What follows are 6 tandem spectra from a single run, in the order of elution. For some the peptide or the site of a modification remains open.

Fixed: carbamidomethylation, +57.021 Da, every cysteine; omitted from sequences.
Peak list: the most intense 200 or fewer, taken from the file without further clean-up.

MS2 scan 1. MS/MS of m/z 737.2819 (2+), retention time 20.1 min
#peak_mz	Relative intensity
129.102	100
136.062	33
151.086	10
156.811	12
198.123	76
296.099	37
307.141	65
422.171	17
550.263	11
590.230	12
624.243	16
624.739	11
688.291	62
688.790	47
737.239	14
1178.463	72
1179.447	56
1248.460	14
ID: KS(+79.97)PGDEDDKDCK
Estimated probability: 90%
Precursor error: +0.1 ppm
Observed mass: 1472.549 Da
Identified fragments: 129.102 [y1-H2O]; 198.123 [b2-H3PO4]; 296.099 [b2]; 307.141 [y2]; 422.171 [y3]; 550.263 [y4]; 624.243 [y11-H3PO4^2]; 688.291 [precursor-H3PO4^2]; 688.790 [precursor-H3PO4^2+i]; 1178.463 [y10]

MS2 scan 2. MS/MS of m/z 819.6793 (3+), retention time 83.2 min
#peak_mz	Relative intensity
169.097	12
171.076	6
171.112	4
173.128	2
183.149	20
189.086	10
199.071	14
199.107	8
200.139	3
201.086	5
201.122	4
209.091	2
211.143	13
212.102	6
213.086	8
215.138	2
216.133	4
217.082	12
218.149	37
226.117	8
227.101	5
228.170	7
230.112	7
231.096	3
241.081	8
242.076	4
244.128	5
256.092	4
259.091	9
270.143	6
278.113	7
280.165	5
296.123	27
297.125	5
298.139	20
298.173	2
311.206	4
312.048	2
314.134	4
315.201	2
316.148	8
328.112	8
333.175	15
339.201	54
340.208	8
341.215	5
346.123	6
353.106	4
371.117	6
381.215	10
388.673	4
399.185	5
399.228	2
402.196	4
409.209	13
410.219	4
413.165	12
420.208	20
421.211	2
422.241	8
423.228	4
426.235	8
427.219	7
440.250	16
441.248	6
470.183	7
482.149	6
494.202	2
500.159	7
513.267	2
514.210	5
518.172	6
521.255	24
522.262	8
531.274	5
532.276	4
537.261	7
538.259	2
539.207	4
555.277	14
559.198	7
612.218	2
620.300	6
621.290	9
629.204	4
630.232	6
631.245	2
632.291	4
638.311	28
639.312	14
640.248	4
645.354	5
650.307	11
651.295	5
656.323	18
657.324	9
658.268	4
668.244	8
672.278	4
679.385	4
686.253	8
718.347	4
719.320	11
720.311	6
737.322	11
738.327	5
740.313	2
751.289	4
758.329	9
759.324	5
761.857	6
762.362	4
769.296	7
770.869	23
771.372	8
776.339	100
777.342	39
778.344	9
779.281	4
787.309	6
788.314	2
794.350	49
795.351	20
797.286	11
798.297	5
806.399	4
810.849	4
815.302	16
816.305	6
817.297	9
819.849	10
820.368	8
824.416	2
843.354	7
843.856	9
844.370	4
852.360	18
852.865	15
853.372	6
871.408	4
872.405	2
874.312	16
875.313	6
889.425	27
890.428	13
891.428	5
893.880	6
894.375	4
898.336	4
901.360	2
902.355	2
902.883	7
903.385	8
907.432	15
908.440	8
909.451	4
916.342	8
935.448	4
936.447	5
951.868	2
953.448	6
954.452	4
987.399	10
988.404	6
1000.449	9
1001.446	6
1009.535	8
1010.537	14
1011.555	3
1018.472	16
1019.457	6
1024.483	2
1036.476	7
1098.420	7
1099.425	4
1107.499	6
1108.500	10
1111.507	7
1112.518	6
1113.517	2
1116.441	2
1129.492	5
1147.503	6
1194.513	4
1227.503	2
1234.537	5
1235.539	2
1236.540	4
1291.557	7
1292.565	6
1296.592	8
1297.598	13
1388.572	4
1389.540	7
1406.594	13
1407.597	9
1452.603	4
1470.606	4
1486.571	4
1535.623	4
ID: ESPLQTPAEDGSEELGS(+79.97)ETSDAK
Estimated probability: 90%
Competing matches: ESPLQTPAEDGS(+79.97)EELGSETSDAK [10%]
Positional isomers that this scan does not fully resolve.
Precursor error: +1.8 ppm
Observed mass: 2456.016 Da
Identified fragments, assuming the first: 169.097 [internal PA]; 171.112 [internal LG]; 183.149 [internal PL-CO]; 189.086 [a2]; 199.071 [b2-H2O]; 199.107 [internal TP]; 200.139 [y2-H2O]; 201.086 [internal AE]; 201.122 [y2-NH3]; 211.143 [internal PL]; 212.102 [internal QT-H2O]; 213.086 [internal ET-H2O]; 217.082 [b2]; 218.149 [y2]; 230.112 [internal QT]; 231.096 [internal ET]; 241.081 [internal EE-H2O]; 259.091 [internal EE]; 270.143 [internal TPA]; 280.165 [internal SPL-H2O]; 296.123 [b3-H2O]; 297.125 [b3-H2O+i]; 298.139 [internal PAE]; 298.173 [internal SPL]; 314.134 [b3]; 316.148 [y3-NH3]; 328.112 [internal SEE-H2O]; 333.175 [y3]; 339.201 [internal PLQ]; 340.208 [internal PLQ+i]; 346.123 [internal SEE]; 388.673 [y8-H3PO4^2]; 399.185 [internal TPAE]; 402.196 [y4-H2O]; 409.209 [b4-H2O]; 413.165 [internal PAED]; 420.208 [y4]; 421.211 [y4+i]; 426.235 [internal SPLQ]; 427.219 [b4]; 440.250 [internal PLQT]; 494.202 [y9^2]; 521.255 [y5]; 522.262 [y5+i]; 537.261 [b5-H2O]; 538.259 [b5-H2O+i]; 555.277 [b5]; 632.291 [y6-H2O]; 638.311 [b6-H2O]; 639.312 [b6-H2O+i]; 656.323 [b6]; 657.324 [b6+i]; 719.320 [y7-H3PO4]; 776.339 [y8-H3PO4]; 777.342 [y8-H3PO4+i]; 778.344 [y8-H3PO4+2i]; 806.399 [b8-H2O]; 817.297 [y7]; 824.416 [b8]; 852.360 [y17-H3PO4^2]; 852.865 [y17-H3PO4^2+i]; 853.372 [y17-H3PO4^2+2i]; 874.312 [y8]; 875.313 [y8+i]; 889.425 [y9-H3PO4]; 890.428 [y9-H3PO4+i]; 891.428 [y9-H3PO4+2i]; 901.360 [y17^2]; 902.883 [y18-H3PO4^2]; 903.385 [y18-H3PO4^2+i]; 935.448 [b9-H2O]; 951.868 [y18^2]; 953.448 [b9]; 954.452 [b9+i]; 987.399 [y9]; 988.404 [y9+i]; 1018.472 [y10-H3PO4]; 1098.420 [y10-H2O]; 1099.425 [y10-H2O+i]; 1107.499 [b11-H2O]; 1116.441 [y10]; 1147.503 [y11-H3PO4]; 1194.513 [b12-H2O]; 1234.537 [y12-H3PO4]; 1235.539 [y12-H3PO4+i]; 1291.557 [y13-H3PO4]; 1292.565 [y13-H3PO4+i]; 1389.540 [y13]; 1406.594 [y14-H3PO4]; 1407.597 [y14-H3PO4+i]; 1452.603 [b14-H2O]; 1470.606 [b14]; 1486.571 [y14-H2O]; 1535.623 [y15-H3PO4]

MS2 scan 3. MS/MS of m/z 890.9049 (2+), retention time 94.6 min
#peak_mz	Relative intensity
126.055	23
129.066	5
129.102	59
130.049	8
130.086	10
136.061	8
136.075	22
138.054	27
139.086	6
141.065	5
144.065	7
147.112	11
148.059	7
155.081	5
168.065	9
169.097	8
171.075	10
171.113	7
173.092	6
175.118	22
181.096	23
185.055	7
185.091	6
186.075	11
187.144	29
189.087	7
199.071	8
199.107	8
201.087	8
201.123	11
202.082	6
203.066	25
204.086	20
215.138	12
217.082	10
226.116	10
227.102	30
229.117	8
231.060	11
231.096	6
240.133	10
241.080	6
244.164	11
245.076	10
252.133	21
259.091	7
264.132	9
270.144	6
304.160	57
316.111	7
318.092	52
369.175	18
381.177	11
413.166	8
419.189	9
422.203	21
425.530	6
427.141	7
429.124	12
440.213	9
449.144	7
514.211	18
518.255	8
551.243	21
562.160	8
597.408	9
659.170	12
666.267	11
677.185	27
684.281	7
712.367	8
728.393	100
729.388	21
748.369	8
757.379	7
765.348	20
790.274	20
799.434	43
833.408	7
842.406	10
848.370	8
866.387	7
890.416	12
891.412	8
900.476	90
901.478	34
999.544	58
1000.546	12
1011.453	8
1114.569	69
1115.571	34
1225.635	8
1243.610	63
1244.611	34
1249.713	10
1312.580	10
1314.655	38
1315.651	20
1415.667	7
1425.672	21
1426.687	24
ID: ST(+79.97)PTAEDVTAPLVDER
Estimated probability: 65%
Competing matches: S(+79.97)TPTAEDVTAPLVDER [25%]; STPT(+79.97)AEDVTAPLVDER [10%]
Positional isomers that this scan does not fully resolve.
Observed mass: 1779.795 Da
Identified fragments, assuming the first: 171.075 [b2-H3PO4]; 175.118 [y1]; 252.133 [internal PTA-H2O]; 270.144 [internal PTA]; 304.160 [y2]; 316.111 [internal AED]; 369.175 [b4-H3PO4]; 419.189 [y3]; 440.213 [b5-H3PO4]; 449.144 [b4-H2O]; 514.211 [internal PTAED]; 518.255 [y4]; 684.281 [b7-H3PO4]; 728.393 [y6]; 748.369 [y14-NH3^2]; 799.434 [y7]; 900.476 [y8]; 901.478 [y8+i]; 999.544 [y9]; 1000.546 [y9+i]; 1114.569 [y10]; 1115.571 [y10+i]; 1243.610 [y11]; 1244.611 [y11+i]; 1314.655 [y12]; 1315.651 [y12+i]

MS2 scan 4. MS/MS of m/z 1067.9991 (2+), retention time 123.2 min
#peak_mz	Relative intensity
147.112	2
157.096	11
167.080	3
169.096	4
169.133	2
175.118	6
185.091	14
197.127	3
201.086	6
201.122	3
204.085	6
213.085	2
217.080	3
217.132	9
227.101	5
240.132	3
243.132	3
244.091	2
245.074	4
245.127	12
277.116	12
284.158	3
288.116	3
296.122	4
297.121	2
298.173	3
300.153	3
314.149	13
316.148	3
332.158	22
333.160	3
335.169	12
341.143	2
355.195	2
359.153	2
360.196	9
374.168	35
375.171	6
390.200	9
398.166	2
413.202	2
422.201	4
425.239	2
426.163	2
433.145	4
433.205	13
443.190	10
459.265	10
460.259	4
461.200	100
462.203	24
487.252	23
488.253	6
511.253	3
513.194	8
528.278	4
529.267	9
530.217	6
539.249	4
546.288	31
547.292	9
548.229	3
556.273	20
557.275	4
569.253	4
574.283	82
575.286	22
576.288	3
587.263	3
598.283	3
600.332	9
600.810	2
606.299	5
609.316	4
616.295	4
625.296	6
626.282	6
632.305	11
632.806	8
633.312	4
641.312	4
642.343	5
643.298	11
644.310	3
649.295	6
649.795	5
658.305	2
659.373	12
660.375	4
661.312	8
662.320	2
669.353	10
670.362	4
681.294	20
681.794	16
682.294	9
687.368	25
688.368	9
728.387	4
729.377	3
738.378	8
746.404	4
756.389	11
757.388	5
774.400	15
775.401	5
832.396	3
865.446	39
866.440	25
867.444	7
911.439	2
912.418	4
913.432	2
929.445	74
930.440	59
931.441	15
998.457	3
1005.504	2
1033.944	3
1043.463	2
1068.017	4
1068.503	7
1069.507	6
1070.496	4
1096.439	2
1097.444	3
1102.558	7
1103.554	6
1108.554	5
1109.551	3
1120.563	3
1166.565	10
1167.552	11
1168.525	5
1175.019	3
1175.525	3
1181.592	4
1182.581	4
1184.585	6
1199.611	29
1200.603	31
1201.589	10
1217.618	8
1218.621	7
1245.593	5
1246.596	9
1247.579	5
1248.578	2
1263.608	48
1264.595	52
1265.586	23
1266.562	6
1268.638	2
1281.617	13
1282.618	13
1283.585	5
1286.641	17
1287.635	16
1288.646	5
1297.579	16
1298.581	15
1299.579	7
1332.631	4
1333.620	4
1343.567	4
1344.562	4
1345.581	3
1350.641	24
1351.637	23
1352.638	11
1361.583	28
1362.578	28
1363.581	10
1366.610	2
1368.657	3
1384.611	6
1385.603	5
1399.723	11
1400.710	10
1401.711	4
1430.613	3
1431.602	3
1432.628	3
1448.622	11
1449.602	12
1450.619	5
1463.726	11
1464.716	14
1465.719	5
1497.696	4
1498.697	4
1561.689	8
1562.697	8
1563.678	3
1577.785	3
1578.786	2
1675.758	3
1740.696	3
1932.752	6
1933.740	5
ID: SPFEIISPPAS(+79.97)PPEM(+15.99)VGQR
Estimated probability: 99%
Precursor error: +1.4 ppm
Observed mass: 2133.984 Da
Identified fragments: 157.096 [a2]; 167.080 [b2-H2O]; 169.096 [internal PA]; 175.118 [y1]; 185.091 [b2]; 201.122 [internal IS]; 217.132 [internal PF-CO]; 227.101 [internal PE]; 243.132 [internal EI]; 245.127 [internal PF]; 277.116 [internal FE]; 298.173 [internal ISP]; 314.149 [b3-H2O]; 332.158 [b3]; 333.160 [b3+i]; 360.196 [y3]; 374.168 [internal PFE]; 375.171 [internal PFE+i]; 390.200 [internal FEI]; 433.145 [internal PPAS(+79.97)]; 433.205 [a4]; 443.190 [b4-H2O]; 459.265 [y4]; 461.200 [b4]; 462.203 [b4+i]; 487.252 [internal PFEI]; 488.253 [internal PFEI+i]; 546.288 [a5]; 547.292 [a5+i]; 556.273 [b5-H2O]; 557.275 [b5-H2O+i]; 574.283 [b5]; 575.286 [b5+i]; 576.288 [b5+2i]; 600.332 [internal PFEII]; 606.299 [y5]; 632.305 [y12-H3PO4^2]; 632.806 [y12-H3PO4^2+i]; 633.312 [y12-H3PO4^2+2i]; 649.295 [y12-CH4SO^2]; 649.795 [y12-CH4SO^2+i]; 659.373 [a6]; 660.375 [a6+i]; 669.353 [b6-H2O]; 670.362 [b6-H2O+i]; 681.294 [y12^2]; 681.794 [y12^2+i]; 682.294 [y12^2+2i]; 687.368 [b6]; 688.368 [b6+i]; 746.404 [a7]; 756.389 [b7-H2O]; 757.388 [b7-H2O+i]; 774.400 [b7]; 775.401 [b7+i]; 832.396 [y7]; 865.446 [y8-CH4SO]; 911.439 [y8-H2O]; 912.418 [y8-NH3]; 929.445 [y8]; 930.440 [y8+i]; 931.441 [y8+2i]; 998.457 [y9-H3PO4]; 1096.439 [y9]; 1108.554 [b11-H3PO4]; 1109.551 [b11-H3PO4+i]; 1166.565 [y11-H3PO4]; 1263.608 [y12-H3PO4]; 1297.579 [y12-CH4SO]; 1298.581 [y12-CH4SO+i]; 1299.579 [y12-CH4SO+2i]; 1343.567 [y12-H2O]; 1344.562 [y12-H2O+i]; 1350.641 [y13-H3PO4]; 1351.637 [y13-H3PO4+i]; 1352.638 [y13-H3PO4+2i]; 1361.583 [y12]; 1362.578 [y12+i]; 1363.581 [y12+2i]; 1384.611 [y13-CH4SO]; 1385.603 [y13-CH4SO+i]; 1430.613 [y13-H2O]; 1448.622 [y13]; 1463.726 [y14-H3PO4]; 1497.696 [y14-CH4SO]; 1498.697 [y14-CH4SO+i]; 1561.689 [y14]; 1562.697 [y14+i]

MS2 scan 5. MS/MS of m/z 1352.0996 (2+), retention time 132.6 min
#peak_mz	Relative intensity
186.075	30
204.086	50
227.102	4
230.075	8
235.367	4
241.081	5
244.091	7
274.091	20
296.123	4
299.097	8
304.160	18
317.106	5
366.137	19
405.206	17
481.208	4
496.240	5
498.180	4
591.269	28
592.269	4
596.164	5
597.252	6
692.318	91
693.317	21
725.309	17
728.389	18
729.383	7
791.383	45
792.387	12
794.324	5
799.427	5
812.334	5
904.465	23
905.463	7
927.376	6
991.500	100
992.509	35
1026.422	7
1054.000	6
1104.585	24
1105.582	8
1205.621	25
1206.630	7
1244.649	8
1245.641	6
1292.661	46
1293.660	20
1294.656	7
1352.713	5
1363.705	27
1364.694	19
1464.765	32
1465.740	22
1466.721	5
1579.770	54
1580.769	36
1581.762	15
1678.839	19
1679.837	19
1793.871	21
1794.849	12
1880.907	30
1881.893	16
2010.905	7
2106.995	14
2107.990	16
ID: DNSIS(+79.97)PESDVDTASTISLVTGETER
Estimated probability: 95%
Precursor error: +1.4 ppm
Observed mass: 2702.185 Da
Identified fragments: 227.102 [internal PE]; 230.075 [b2]; 299.097 [b3-H2O]; 304.160 [y2]; 317.106 [b3]; 405.206 [y3]; 591.269 [y5]; 592.269 [y5+i]; 692.318 [y6]; 693.317 [y6+i]; 725.309 [b7-H3PO4]; 791.383 [y7]; 792.387 [y7+i]; 812.334 [b8-H3PO4]; 904.465 [y8]; 905.463 [y8+i]; 991.500 [y9]; 992.509 [y9+i]; 1026.422 [b10-H3PO4]; 1054.000 [y20^2]; 1104.585 [y10]; 1105.582 [y10+i]; 1205.621 [y11]; 1206.630 [y11+i]; 1292.661 [y12]; 1293.660 [y12+i]; 1294.656 [y12+2i]; 1363.705 [y13]; 1579.770 [y15]; 1580.769 [y15+i]; 1581.762 [y15+2i]; 1678.839 [y16]; 1679.837 [y16+i]; 1793.871 [y17]; 1880.907 [y18]; 2106.995 [y20]; 2107.990 [y20+i]

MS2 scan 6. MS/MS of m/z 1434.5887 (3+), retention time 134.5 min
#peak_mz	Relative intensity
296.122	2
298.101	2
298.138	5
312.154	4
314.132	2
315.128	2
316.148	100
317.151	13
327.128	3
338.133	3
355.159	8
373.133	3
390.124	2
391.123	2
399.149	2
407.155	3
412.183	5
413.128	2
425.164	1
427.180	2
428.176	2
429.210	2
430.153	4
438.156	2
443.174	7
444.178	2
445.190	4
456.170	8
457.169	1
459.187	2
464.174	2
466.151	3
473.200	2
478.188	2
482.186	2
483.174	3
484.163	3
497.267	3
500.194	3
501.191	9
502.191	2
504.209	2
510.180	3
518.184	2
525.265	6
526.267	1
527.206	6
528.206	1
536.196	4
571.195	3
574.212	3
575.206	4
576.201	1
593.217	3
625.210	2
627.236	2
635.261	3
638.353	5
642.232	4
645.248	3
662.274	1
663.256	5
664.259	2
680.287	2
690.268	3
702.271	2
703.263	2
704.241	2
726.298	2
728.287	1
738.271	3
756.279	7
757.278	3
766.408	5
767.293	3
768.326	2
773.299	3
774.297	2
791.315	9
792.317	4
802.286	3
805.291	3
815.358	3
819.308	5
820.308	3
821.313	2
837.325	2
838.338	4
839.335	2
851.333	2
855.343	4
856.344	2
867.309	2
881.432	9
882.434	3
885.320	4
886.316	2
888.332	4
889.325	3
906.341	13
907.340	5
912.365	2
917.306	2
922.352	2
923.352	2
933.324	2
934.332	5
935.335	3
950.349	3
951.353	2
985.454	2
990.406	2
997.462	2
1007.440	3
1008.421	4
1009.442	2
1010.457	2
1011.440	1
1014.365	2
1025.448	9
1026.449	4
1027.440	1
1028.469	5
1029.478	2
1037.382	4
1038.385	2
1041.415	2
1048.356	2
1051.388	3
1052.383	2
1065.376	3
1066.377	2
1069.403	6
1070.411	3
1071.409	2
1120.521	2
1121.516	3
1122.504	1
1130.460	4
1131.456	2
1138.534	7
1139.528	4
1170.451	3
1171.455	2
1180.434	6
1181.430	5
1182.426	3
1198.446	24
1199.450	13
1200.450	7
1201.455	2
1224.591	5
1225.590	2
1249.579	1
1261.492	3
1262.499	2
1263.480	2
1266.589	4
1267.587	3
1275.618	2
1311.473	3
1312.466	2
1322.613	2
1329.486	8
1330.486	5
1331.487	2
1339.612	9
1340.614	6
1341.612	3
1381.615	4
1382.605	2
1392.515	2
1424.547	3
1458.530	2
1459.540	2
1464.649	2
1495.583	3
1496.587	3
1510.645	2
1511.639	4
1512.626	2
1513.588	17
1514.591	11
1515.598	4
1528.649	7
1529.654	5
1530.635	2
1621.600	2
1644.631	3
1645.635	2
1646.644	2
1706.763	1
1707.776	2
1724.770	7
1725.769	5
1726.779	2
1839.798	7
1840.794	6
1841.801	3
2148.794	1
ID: NEEGAPQEGILQDM(+15.99)PVDPDNEAYEMPSEEGYQDYEPEA
Estimated probability: 99%
Precursor error: +1.6 ppm
Observed mass: 4300.744 Da
Identified fragments: 296.122 [internal PSE-H2O]; 298.138 [y3-H2O]; 312.154 [internal PVD]; 314.132 [internal PSE]; 315.128 [internal QEG]; 316.148 [y3]; 317.151 [y3+i]; 327.128 [internal PDN]; 355.159 [internal PQE]; 373.133 [b3]; 391.123 [internal QDM(+15.99)]; 407.155 [internal YQD]; 412.183 [internal PQEG]; 413.128 [b4-NH3]; 427.180 [y4-H2O]; 430.153 [b4]; 443.174 [internal PSEE]; 444.178 [internal PSEE+i]; 445.190 [y4]; 456.170 [internal PDNE]; 457.169 [internal PDNE+i]; 459.187 [internal DM(+15.99)PV]; 464.174 [internal GYQD]; 473.200 [a5]; 478.188 [internal NEAY]; 484.163 [b5-NH3]; 500.194 [internal PSEEG]; 501.191 [b5]; 502.191 [b5+i]; 504.209 [internal LQDM(+15.99)]; 525.265 [internal PQEGI]; 526.267 [internal PQEGI+i]; 527.206 [internal PDNEA]; 528.206 [internal PDNEA+i]; 536.196 [internal QDYE]; 663.256 [internal PSEEGY]; 664.259 [internal PSEEGY+i]; 690.268 [internal PDNEAY]; 726.298 [b7]; 851.333 [y7]; 855.343 [b8]; 856.344 [b8+i]; 912.365 [b9]; 1007.440 [b10-H2O]; 1008.421 [b10-NH3]; 1025.448 [b10]; 1026.449 [b10+i]; 1120.521 [b11-H2O]; 1138.534 [b11]; 1139.528 [b11+i]; 1266.589 [b12]; 1267.587 [b12+i]; 1381.615 [b13]; 1464.649 [b14-CH4SO]; 1495.583 [y13-H2O]; 1496.587 [y13-H2O+i]; 1510.645 [b14-H2O]; 1511.639 [b14-H2O+i]; 1513.588 [y13]; 1514.591 [y13+i]; 1515.598 [y13+2i]; 1528.649 [b14]; 1529.654 [b14+i]; 1644.631 [y14]; 1645.635 [y14+i]; 1646.644 [y14+2i]; 1706.763 [b16-H2O]; 1707.776 [b16-H2O+i]; 1724.770 [b16]; 1725.769 [b16+i]; 1726.779 [b16+2i]; 1839.798 [b17]; 1840.794 [b17+i]; 1841.801 [b17+2i]

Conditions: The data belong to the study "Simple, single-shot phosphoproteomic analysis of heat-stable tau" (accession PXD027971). Species in the dataset: Macaca mulatta and Rattus norvegicus. The sample: material: dorsolateral prefrontal cortex; time: 19.5 years of age; age group: aged, low tau phosphorylation; extract: heat-stable fraction, TiO2 phosphopeptide enrichment. The digestion used trypsin. Mass spectrometer used: Q Exactive.